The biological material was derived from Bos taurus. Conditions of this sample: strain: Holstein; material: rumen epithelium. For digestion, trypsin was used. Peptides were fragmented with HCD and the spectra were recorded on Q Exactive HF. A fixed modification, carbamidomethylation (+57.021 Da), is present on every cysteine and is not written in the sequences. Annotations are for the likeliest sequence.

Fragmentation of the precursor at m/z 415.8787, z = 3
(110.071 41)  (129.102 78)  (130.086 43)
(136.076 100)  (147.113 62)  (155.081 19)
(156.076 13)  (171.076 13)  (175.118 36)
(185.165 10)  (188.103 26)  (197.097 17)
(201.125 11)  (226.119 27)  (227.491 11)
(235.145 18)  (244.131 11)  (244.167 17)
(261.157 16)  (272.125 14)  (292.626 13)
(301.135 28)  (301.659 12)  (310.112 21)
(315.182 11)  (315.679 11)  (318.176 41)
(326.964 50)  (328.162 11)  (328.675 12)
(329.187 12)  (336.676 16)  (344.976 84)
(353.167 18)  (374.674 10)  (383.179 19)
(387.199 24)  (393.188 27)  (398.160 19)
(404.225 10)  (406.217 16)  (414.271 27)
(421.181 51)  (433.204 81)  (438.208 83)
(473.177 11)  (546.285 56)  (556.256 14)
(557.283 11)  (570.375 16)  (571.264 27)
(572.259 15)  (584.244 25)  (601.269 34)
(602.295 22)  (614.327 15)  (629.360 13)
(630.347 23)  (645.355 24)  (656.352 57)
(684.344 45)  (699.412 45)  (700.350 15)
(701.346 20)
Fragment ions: y1 147.11, y2 261.16, y3 318.18, y4 433.20, y5 546.29, y6 645.36, b4 438.21, b5 601.27, b5^2+ 301.14, b6 700.35, y1-H2O 129.10, y1-NH3 130.09, y2-NH3 244.13, b4-NH3 421.18, b5-NH3 584.24, b5-NH3^2+ 292.63, GDH internal 310.11, GDHY internal 473.18, immonium H 110.07, immonium Y 136.08
Leading candidate: KGDHYVLN[+0.9840]GNK (confidence 0.99)
Modified residues: deamidation on N8 | Molecular formula: C54H84N16O18 | Monoisotopic mass: 1244.6150 Da | Intensity explained: 47% | Bonds covered: 7 of 10 | Neutral mass: 1244.614 Da